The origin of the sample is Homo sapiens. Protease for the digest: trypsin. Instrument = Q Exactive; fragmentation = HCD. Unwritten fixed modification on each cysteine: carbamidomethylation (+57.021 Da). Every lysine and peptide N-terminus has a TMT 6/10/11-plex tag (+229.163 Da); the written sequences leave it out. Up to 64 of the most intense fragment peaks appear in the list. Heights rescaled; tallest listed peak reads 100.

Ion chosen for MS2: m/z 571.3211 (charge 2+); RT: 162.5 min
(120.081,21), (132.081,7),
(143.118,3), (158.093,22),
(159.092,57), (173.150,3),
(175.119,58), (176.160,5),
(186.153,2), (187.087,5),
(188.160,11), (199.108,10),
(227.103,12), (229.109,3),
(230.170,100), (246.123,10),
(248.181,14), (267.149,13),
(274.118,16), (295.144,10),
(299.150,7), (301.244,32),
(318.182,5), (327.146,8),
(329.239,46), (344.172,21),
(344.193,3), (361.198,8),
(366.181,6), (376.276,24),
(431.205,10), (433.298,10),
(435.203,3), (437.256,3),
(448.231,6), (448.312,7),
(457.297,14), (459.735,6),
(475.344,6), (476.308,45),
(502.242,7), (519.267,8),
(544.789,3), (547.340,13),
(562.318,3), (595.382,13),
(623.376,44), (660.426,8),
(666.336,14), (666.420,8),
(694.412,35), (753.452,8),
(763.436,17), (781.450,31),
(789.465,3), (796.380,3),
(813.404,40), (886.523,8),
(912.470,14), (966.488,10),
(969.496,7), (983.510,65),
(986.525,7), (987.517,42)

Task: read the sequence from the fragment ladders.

At charge 2+, a precursor m/z of 571.3211 gives a neutral mass of 1140.628 Da.

y ladder, read from the C-terminal end, beginning with water plus a proton (19.018):
y1 175.119: +156.101 = R
y2 361.198: +186.079 = W
y3 448.231: +87.033 = S
y4 519.267: +71.036 = A
y5 666.336: +147.069 = F
y6 813.404: +147.068 = F
Gap from the last y ion to MH+: 328.23 = V with the terminal +229.16

b-ion series, N-terminus onward, starting at 1.007 (a proton):
b1 329.239: +328.232 = V with the terminal +229.16
b2 476.308: +147.069 = F
b3 623.376: +147.068 = F
b4 694.412: +71.036 = A
b5 781.450: +87.038 = S
Between the last b ion and the whole peptide (MH+ - H2O): 342.17 = a gap that may be R + W (this step gives no order)

Assigned peptide VFFASWR, theoretical mass 1140.628 Da.

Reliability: 99%
Matched peaks:
| m/z | ion |
|---|---|
| 175.119 | y1 |
| 361.198 | y2 |
| 448.231 | y3 |
| 519.267 | y4 |
| 666.336 | y5 |
| 813.404 | y6 |
| 329.239 | b1 |
| 476.308 | b2 |
| 623.376 | b3 |
| 694.412 | b4 |
| 781.450 | b5 |
| 158.093 | y1-NH3 |
| 344.172 | y2-NH3 |
| 431.205 | y3-NH3 |
| 502.242 | y4-NH3 |
| 796.380 | y6-NH3 |
| 763.436 | b5-H2O |
| 301.244 | a1 |
| 448.312 | a2 |
| 595.382 | a3 |
| 666.420 | a4 |
| 753.452 | a5 |
| 562.318 | p-H2O²⁺ |
| 246.123 | internal-SW-CO |
| 267.149 | internal-FF-CO |
| 274.118 | internal-SW |
| 295.144 | internal-FF |
| 366.181 | internal-FFA |
| 120.081 | Imm-F |
| 159.092 | Imm-W |
| 230.170 | cleaved tag |